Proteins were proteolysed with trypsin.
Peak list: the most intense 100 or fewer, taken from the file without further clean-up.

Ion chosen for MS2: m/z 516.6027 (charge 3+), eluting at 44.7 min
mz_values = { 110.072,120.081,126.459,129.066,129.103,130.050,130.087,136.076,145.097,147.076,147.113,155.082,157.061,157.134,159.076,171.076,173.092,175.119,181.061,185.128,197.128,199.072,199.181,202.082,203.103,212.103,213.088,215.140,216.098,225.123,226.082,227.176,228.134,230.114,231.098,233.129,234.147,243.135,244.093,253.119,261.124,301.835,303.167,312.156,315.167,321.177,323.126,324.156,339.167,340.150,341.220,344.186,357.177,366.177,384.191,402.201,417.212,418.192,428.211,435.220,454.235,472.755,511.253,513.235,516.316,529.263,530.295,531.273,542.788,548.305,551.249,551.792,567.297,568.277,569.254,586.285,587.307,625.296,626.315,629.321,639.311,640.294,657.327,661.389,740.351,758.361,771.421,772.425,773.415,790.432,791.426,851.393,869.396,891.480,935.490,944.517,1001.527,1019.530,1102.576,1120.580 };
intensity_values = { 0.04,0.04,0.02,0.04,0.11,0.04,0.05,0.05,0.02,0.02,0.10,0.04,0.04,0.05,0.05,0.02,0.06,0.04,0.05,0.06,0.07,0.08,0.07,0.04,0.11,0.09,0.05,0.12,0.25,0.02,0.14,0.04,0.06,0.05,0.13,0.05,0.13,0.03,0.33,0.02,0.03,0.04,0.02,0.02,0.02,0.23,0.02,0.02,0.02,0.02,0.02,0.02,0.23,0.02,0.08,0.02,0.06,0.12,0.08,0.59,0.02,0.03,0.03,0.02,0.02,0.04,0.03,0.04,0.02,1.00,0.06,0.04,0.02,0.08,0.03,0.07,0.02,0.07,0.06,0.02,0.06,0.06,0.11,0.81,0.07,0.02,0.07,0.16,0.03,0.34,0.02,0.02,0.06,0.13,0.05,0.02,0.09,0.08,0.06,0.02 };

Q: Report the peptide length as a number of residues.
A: Length: 15 residues.

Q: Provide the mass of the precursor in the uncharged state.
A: The expression (m/z − 1.00728) × 3 evaluates to 1546.786 Da.

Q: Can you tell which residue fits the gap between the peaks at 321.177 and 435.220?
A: The gap comes to 114.043. The residue that fits is asparagine (N), residue mass 114.043.

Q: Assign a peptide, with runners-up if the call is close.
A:
* NELATGATEIINSSK (99%)

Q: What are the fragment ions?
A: 129.07: GA internal, 129.10: y1-H2O, 130.09: y1-NH3, 145.10: AT-CO internal, 147.11: y1, 155.08: AT-H2O internal, 157.13: LA-CO internal, 159.08: TG internal, 173.09: AT internal, 185.13: LA internal, 199.18: II-CO internal, 202.08: NS internal, 203.10: TE-CO internal, 212.10: ATG-H2O internal, 213.09: TE-H2O internal, 215.14: EL-CO internal, 216.10: a2, 225.12: EL-H2O internal, 226.08: b2-H2O, 227.18: II internal, 228.13: IN internal, 230.11: ATG internal, 231.10: TE internal, 234.15: y2, 243.14: EL internal, 244.09: b2, 303.17: y3-H2O, 315.17: INS internal, 321.18: y3, 339.17: b3-H2O, 340.15: b3-NH3, 341.22: IIN internal, 357.18: b3, 402.20: INSS internal, 417.21: y4-H2O, 418.19: y4-NH3, 428.21: b4, 435.22: y4, 472.76: y9-H2O++, 511.25: b5-H2O, 529.26: b5, 530.30: y5-H2O, 531.27: y5-NH3, 548.31: y5, 551.79: y11-H2O++, 568.28: b6-H2O, 569.25: b6-NH3, 586.29: b6, 587.31: y12-H2O++, 639.31: b7-H2O, 640.29: b7-NH3, 657.33: b7, 661.39: y6, 772.43: y7-H2O, 790.43: y7, 869.40: b9-H2O, 891.48: y8, 1001.53: y10-H2O, 1019.53: y10, 1102.58: y11-H2O, 1120.58: y11

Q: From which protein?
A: Uncharacterized protein (SMACR_02856, A0A8S8ZPR3), residues 427 to 441.

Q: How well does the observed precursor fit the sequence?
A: The calculated m/z equals 516.6019; accordingly, the error equals +1.6 ppm.